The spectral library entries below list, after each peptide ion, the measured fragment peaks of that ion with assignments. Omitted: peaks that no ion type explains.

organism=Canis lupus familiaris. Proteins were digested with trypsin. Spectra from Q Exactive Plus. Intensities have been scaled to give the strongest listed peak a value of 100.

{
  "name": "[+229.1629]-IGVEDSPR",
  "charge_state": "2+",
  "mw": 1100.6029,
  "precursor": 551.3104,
  "masses": [102.055, 112.087, 158.092, 175.119, 230.170, 255.145, 272.172, 315.258, 343.254, 359.204, 400.276, 499.341, 628.387, 743.411],
  "heights": [6, 9, 7, 25, 100, 15, 8, 9, 10, 30, 8, 5, 7, 17],
  "assignment": ["imm(E)", "imm(R-NH3)", "y1-NH3", "y1", "intact tag", "y2-NH3", "y2", "a1", "b1", "y3", "b2", "b3", "b4", "b5"]
}
Reliability: 0.99